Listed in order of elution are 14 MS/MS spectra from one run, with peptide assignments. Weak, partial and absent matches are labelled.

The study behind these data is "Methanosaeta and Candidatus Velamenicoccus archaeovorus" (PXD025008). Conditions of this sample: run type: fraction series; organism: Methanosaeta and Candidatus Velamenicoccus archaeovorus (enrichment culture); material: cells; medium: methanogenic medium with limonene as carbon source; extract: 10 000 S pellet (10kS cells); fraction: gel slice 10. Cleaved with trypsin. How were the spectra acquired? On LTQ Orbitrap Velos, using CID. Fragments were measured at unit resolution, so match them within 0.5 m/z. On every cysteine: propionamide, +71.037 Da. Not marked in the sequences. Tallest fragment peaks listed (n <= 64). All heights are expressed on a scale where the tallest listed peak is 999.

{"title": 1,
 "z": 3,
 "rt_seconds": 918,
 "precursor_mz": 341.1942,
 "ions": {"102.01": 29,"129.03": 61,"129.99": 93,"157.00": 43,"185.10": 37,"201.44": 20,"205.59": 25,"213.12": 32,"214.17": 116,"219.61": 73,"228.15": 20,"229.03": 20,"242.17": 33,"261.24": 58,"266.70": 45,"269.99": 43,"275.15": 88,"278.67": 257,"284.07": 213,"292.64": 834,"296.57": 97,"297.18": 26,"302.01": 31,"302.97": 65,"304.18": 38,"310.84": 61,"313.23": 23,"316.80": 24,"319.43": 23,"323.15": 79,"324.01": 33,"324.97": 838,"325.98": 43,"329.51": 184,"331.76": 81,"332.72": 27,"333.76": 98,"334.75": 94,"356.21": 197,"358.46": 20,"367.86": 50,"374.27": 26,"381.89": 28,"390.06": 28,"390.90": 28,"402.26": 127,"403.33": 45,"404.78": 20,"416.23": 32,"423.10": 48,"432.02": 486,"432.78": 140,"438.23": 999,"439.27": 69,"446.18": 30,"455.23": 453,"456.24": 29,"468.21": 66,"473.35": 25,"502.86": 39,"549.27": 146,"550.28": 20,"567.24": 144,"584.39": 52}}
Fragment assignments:
275.15 y2
438.23 y3
567.24 y4
333.76 y5++
242.17 b2
356.21 b3
455.23 b4
584.39 b5
292.64 b5++
129.99 y1-NH3
549.27 y4-H2O
214.17 a2
439.27 y3 iso1
456.24 b4 iso1
550.28 y4-H2O iso1
Putative IDs:
1. KLNVEYQK, 0.99
Modified residues: none
Explained intensity: 46%

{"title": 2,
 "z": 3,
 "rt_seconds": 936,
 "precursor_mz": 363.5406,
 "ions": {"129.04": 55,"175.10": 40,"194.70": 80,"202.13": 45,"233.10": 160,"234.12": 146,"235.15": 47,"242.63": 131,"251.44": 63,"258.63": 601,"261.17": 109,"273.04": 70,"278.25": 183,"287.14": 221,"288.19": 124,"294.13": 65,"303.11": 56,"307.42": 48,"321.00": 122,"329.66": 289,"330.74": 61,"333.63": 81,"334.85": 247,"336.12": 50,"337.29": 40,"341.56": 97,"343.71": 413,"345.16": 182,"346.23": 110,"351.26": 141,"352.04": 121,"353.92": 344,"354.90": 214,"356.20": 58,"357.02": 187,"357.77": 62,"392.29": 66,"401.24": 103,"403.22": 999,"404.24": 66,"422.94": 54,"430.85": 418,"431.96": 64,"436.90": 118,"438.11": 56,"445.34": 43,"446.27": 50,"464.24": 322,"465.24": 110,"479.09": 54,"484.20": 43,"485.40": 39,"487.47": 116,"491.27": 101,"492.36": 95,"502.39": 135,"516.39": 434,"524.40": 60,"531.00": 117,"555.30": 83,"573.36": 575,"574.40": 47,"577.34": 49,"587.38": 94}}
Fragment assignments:
175.10 y1
403.22 y3
516.39 y4
258.63 y4++
587.38 y5
445.34 b4
502.39 b5
573.36 b6
287.14 b6++
343.71 b7++
401.24 b8++
404.24 y3 iso1
574.40 b6 iso1
Putative IDs:
1. KTQSGAIDIR, 0.99
Modified residues: none
Explained intensity: 39%

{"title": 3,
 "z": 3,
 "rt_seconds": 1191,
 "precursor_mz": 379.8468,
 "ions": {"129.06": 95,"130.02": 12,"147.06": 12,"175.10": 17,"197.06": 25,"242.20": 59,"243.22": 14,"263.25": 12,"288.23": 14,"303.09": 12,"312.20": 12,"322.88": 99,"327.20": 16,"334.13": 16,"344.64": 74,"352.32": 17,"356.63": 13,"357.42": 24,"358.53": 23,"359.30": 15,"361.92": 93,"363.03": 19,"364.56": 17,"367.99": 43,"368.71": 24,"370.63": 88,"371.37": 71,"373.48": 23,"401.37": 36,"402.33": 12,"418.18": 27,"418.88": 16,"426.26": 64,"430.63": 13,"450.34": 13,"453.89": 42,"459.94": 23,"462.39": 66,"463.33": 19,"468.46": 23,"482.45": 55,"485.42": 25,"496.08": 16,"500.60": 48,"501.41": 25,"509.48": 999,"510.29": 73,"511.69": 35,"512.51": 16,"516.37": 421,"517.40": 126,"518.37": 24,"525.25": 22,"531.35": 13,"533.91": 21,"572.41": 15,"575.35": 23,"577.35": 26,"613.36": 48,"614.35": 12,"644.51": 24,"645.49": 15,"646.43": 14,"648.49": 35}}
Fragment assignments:
426.26 y3
525.25 y4
344.64 y5++
418.18 y6++
453.89 y7++
613.36 b5
614.35 b5 iso1
Putative IDs:
1. CGAFYVNHR, 0.90
Modified residues: only the fixed ones
Explained intensity: 8%

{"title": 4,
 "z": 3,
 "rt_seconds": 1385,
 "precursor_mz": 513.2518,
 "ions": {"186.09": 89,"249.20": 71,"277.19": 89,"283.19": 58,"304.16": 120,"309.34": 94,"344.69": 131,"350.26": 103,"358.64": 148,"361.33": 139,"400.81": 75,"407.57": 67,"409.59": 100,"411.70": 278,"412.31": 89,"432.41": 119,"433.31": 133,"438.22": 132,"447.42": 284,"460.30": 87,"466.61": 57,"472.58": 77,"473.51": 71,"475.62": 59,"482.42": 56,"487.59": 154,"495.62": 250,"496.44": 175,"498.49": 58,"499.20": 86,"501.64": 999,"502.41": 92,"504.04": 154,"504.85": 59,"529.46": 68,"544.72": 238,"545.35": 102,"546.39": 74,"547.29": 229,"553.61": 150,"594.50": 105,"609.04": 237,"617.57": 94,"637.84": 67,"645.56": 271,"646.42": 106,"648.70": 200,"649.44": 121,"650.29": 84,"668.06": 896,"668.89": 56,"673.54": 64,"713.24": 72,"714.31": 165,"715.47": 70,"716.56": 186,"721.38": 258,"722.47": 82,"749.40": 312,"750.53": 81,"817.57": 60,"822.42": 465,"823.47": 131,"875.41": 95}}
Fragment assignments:
304.16 y2
433.31 y3
547.29 y4
721.38 y5
361.33 y5++
822.42 y6
411.70 y6++
447.42 y7++
432.41 b4
546.39 b5
645.56 b6
716.56 b7
817.57 b8
409.59 b8++
553.61 b10++
668.06 y11-H2O++
609.04 b11-H2O++
673.54 b12-H2O++
646.42 b6 iso1
722.47 y5 iso1
823.47 y6 iso1
Putative IDs:
1. GKFVNVATCNEER, 0.99
Modified residues: only the fixed ones
Explained intensity: 44%

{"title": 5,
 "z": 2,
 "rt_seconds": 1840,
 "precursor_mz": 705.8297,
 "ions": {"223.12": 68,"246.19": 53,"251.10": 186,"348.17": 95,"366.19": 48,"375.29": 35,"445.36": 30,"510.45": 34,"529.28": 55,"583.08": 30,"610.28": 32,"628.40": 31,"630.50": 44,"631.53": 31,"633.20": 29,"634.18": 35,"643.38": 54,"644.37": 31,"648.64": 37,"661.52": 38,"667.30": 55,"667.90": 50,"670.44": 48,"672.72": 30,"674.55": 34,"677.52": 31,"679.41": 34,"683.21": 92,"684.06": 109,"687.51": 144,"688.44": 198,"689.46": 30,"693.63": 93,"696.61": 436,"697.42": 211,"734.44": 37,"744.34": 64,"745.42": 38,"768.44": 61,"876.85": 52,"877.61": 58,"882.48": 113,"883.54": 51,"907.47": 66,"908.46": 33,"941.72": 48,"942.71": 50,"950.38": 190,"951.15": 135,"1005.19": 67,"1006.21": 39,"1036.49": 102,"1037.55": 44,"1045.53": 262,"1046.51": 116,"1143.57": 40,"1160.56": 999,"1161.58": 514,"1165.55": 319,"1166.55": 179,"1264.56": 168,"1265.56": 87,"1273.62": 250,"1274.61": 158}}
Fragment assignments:
246.19 y2
375.29 y3
667.30 y5
768.44 y6
882.48 y7
1045.53 y8
1160.56 y9
1273.62 y10
251.10 b2
366.19 b3
529.28 b4
643.38 b5
744.34 b6
907.47 b7
1036.49 b8
1165.55 b9
1264.56 b10
1143.57 y9-NH3
348.17 b3-H2O
223.12 a2
696.61 precursor-H2O++
745.42 b6 iso1
883.54 y7 iso1
908.46 b7 iso1
1037.55 b8 iso1
1046.51 y8 iso1
1161.58 y9 iso1
1166.55 b9 iso1
1265.56 b10 iso1
1274.61 y10 iso1
Putative IDs:
1. HLDYNTYEEVK, 0.99
Modified residues: none
Explained intensity: 69%

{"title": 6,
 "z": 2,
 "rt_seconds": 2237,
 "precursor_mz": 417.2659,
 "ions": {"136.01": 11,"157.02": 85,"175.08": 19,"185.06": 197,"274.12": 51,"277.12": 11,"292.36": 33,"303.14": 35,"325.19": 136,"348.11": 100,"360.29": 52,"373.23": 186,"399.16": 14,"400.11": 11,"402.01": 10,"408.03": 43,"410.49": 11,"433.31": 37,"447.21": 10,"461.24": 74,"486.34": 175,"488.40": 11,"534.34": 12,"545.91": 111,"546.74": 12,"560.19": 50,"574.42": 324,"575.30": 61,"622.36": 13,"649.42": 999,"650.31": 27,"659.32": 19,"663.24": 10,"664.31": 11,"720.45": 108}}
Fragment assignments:
175.08 y1
274.12 y2
373.23 y3
486.34 y4
649.42 y5
325.19 y5++
720.45 y6
185.06 b2
348.11 b3
461.24 b4
560.19 b5
433.31 a4
157.02 a2 or y1-H2O
650.31 y5 iso1
Putative IDs:
1. IAYLVVR, 0.99
Modified residues: none
Explained intensity: 73%

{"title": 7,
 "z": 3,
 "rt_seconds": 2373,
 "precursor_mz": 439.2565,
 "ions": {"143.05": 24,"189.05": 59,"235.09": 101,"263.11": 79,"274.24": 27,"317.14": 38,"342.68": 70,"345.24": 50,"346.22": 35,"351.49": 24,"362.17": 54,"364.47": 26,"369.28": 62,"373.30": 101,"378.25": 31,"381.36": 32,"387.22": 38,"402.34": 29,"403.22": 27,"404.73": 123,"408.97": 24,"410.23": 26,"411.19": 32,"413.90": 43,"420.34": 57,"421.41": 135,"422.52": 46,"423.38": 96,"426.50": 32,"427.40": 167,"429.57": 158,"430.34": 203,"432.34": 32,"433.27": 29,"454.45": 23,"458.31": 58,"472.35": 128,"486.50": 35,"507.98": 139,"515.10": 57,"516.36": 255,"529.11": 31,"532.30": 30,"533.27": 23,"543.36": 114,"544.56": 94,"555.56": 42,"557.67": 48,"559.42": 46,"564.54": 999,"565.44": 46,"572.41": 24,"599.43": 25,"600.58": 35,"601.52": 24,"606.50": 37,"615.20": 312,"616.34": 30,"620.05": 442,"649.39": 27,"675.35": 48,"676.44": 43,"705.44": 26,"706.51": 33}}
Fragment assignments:
373.30 y3
472.35 y4
543.36 y5
429.57 y8++
507.98 y9++
564.54 y10++
615.20 y11++
189.05 b2
458.31 b4
387.22 b7++
Putative IDs:
1. STIREDAAVILK, 0.99
Modified residues: none
Explained intensity: 39%

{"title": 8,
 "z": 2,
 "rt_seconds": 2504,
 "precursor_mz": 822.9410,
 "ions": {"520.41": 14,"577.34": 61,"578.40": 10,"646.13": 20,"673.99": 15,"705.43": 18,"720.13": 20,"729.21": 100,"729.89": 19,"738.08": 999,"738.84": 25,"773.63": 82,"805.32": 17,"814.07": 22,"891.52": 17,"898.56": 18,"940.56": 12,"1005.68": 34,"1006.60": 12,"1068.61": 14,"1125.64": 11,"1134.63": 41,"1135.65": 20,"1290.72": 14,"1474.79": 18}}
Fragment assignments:
520.41 y4
577.34 y5
705.43 y6
1005.68 y8
1134.63 y9
646.13 y11++
738.08 y13++
773.63 y14++
940.56 b9
1068.61 b10
1125.64 b11
729.21 y13-H2O++
814.07 precursor-H2O++
578.40 y5 iso1
1006.60 y8 iso1
1135.65 y9 iso1
Putative IDs:
1. VAPSGVENWKGPYLK, 0.99
Modified residues: none
Explained intensity: 90%

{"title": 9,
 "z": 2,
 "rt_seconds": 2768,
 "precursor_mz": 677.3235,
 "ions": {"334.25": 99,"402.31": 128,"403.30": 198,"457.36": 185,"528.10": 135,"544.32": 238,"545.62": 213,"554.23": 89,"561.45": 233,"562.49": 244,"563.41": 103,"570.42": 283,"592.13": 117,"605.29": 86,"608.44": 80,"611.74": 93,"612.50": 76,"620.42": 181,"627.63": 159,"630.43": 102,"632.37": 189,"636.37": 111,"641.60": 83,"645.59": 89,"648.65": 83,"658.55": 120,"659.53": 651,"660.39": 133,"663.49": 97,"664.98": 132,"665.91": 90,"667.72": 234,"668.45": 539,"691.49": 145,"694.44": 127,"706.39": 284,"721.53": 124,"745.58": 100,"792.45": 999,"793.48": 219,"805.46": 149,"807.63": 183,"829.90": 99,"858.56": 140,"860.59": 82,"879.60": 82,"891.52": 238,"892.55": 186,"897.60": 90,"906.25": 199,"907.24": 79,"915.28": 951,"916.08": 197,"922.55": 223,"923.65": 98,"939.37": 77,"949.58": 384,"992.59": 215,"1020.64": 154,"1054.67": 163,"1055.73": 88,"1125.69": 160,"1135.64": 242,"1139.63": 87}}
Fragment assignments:
457.36 y3
620.42 y4
691.49 y5
792.45 y6
891.52 y7
992.59 y8
1139.63 y9
570.42 y9++
663.49 b6
897.60 b8
544.32 b5-H2O
334.25 a3
668.45 precursor-H2O++
793.48 y6 iso1
Putative IDs:
1. VDM[Oxidation]TVTAYYFK, 0.99
Modified residues: oxidation on M3
Explained intensity: 30%

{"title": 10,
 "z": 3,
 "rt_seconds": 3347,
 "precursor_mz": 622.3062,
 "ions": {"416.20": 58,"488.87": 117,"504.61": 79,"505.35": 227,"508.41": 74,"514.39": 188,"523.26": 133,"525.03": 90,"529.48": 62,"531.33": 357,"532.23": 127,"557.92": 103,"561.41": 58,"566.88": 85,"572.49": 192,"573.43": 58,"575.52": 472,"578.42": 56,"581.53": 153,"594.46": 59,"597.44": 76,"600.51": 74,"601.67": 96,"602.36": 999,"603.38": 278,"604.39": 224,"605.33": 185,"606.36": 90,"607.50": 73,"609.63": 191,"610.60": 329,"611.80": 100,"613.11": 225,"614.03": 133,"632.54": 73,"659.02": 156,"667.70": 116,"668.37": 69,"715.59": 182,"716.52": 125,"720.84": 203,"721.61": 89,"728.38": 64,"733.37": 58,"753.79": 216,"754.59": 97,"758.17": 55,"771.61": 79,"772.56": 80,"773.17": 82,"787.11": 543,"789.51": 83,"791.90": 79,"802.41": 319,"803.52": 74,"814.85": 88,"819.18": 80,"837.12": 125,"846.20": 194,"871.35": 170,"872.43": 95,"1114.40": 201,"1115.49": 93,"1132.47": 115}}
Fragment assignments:
416.20 y3
531.33 y4
602.36 y5
715.59 y6
802.41 y7
488.87 y8++
787.11 y13++
575.52 b9++
632.54 b10++
667.70 b11++
789.51 b13++
846.20 b14++
514.39 y4-NH3
659.02 b11-H2O++
837.12 b14-H2O++
603.38 y5 iso1
803.52 y7 iso1
Putative IDs:
1. EYPKEELCSLADQLR, 0.99
Modified residues: only the fixed ones
Explained intensity: 44%

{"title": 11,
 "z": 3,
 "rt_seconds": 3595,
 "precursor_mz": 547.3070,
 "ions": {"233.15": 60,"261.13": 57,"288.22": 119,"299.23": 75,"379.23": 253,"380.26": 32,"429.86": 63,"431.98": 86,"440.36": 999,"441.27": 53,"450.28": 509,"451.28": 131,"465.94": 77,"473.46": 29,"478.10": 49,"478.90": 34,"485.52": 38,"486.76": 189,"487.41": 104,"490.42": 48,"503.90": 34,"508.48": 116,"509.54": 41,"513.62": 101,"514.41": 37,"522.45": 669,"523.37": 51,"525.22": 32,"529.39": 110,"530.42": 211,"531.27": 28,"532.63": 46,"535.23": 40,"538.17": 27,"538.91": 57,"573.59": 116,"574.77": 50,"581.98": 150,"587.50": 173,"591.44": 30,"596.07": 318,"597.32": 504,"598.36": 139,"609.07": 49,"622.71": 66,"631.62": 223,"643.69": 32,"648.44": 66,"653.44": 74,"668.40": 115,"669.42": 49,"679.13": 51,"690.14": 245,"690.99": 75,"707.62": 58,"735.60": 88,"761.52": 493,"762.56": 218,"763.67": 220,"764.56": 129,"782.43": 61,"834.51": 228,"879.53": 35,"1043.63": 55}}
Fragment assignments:
379.23 y3
450.28 y4
597.32 y5
299.23 y5++
668.40 y6
782.43 y7
879.53 y8
440.36 y8++
525.22 y10++
679.13 y13++
735.60 y14++
591.44 b6
648.44 b7
761.52 b8
429.86 b9++
486.76 b10++
1043.63 b11
522.45 b11++
596.07 b12++
631.62 b13++
380.26 y3 iso1
451.28 y4 iso1
598.36 y5 iso1
669.42 y6 iso1
762.56 b8 iso1
Putative IDs:
1. IGIAHVGLPNAFAFGR, 0.99
Modified residues: none
Explained intensity: 62%

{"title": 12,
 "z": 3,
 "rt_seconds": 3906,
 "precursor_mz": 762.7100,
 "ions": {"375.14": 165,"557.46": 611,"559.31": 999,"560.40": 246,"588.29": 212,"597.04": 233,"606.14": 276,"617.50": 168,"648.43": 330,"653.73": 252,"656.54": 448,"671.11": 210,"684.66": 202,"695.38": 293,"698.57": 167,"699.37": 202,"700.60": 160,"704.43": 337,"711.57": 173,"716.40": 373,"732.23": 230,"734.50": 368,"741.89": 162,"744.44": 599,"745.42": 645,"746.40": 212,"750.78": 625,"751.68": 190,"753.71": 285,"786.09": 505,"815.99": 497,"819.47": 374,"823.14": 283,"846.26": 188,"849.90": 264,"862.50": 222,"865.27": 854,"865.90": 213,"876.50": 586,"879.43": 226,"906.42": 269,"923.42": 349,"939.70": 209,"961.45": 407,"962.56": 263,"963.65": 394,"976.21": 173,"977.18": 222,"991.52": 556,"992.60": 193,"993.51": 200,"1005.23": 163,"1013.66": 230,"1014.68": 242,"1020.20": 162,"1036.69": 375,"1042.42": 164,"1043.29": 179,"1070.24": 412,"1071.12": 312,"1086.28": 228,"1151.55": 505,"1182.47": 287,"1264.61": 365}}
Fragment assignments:
557.46 y5
656.54 y6
819.47 y7
876.50 y8
991.52 y9
617.50 y11++
704.43 y12++
786.09 y13++
849.90 y15++
906.42 y16++
993.51 y17++
588.29 b5
716.40 b7
879.43 b8
1182.47 b10
648.43 b11++
734.50 b13++
815.99 b14++
865.27 b15++
963.65 b17++
1020.20 b18++
695.38 y12-H2O++
699.37 b7-NH3
992.60 y9 iso1
Putative IDs:
1. NVSCIGAYCEIDGYVPVLTK, 0.99
Modified residues: only the fixed ones
Explained intensity: 43%

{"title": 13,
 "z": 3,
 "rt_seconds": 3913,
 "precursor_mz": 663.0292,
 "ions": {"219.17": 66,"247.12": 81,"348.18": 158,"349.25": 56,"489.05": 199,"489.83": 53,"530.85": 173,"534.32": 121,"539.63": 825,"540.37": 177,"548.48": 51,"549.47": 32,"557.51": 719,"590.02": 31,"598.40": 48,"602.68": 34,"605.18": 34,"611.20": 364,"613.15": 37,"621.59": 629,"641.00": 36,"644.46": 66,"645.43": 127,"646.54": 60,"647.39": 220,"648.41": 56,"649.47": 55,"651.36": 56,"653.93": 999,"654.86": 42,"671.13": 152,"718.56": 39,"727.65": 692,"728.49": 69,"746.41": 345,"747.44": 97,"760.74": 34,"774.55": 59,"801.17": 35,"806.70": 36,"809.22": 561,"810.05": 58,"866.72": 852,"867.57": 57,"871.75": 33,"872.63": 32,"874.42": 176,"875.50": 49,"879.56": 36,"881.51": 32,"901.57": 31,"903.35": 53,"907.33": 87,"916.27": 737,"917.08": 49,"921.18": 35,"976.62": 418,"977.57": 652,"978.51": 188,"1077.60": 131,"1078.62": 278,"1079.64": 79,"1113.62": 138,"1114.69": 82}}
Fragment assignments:
774.55 y7
903.35 y8
1113.62 y10
557.51 y10++
621.59 y11++
671.13 y12++
727.65 y13++
809.22 y14++
539.63 y14+++
866.72 y15++
916.27 y16++
611.20 y16+++
534.32 b5
647.39 b6
746.41 b7
874.42 b8
921.18 b17++
598.40 b11-H2O++
648.41 b6 iso1
747.44 b7 iso1
875.50 b8 iso1
1114.69 y10 iso1
Putative IDs:
1. GVVDYLVKPIENDDLVAK, 0.99
Modified residues: none
Explained intensity: 58%

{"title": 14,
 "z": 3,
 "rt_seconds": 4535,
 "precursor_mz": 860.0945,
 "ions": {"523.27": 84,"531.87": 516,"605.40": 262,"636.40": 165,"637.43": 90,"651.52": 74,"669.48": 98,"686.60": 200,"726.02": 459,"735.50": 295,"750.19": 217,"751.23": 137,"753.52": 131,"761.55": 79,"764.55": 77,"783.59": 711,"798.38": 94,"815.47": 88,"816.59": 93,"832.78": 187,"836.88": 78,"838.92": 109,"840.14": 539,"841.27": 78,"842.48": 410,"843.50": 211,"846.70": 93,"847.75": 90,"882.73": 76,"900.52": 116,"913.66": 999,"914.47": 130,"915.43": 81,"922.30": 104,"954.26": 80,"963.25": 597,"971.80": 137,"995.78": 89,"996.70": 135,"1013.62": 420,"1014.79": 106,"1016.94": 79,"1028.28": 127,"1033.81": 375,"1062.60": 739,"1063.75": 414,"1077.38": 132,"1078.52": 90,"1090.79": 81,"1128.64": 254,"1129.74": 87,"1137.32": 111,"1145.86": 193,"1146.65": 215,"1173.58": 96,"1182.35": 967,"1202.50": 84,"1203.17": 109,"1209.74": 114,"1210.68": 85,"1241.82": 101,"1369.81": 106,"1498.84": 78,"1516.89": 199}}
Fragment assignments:
761.55 y7
1062.60 y10
531.87 y10++
1209.74 y11
605.40 y11++
669.48 y12++
726.02 y13++
783.59 y14++
840.14 y15++
913.66 y16++
963.25 y17++
1077.38 y19++
1182.35 y21++
753.52 b7
900.52 b8
1013.62 b9
1128.64 b10
1241.82 b11
1369.81 b12
1516.89 b13
995.78 b18++
1202.50 b22++
954.26 y17-H2O++
523.27 b5-H2O
636.40 b6-H2O
735.50 b7-H2O
882.73 b8-H2O
1498.84 b13-H2O
750.19 b13-H2O++
1137.32 b21-H2O++
1014.79 b9 iso1
1063.75 y10 iso1
1129.74 b10 iso1
1210.68 y11 iso1
Putative IDs:
1. NTPLDIVFLDIQM[Oxidation]PGM[Oxidation]DGMAVLR, 0.75
2. NTPLDIVFLDIQM[Oxidation]PGMDGM[Oxidation]AVLR, 0.20